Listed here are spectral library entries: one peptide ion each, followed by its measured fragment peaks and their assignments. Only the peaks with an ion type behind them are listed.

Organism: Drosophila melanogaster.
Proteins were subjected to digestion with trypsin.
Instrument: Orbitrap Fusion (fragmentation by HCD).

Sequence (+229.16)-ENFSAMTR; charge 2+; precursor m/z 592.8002
- (112.087 11) [imm R-NH3]
- (120.081 12) [imm F]
- (158.092 26) [y1-NH3]
- (175.119 100) [y1]
- (230.170 47) [whole tag]
- (259.140 21) [y2-NH3]
- (331.217 11) [a1]
- (359.213 15) [b1]
- (473.256 19) [b2]
- (565.276 9) [y5]
- (620.323 20) [b3]
- (689.345 12) [b4-H2O]
- (707.356 39) [b4]
- (750.398 17) [a5]
- (778.393 51) [b5]
- (826.387 27) [y7]
- (909.434 17) [b6]
Assignment confidence: 0.99

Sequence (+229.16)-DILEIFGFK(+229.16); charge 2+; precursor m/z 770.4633
- (120.081 30) [imm F]
- (230.170 74) [whole tag]
- (345.197 81) [b1]
- (376.275 100) [y1]
- (430.287 30) [a2]
- (458.278 27) [b2]
- (503.286 27) [int. LEIF]
- (580.365 27) [y3]
- (700.407 65) [b4]
- (813.490 29) [b5]
Assignment confidence: 0.99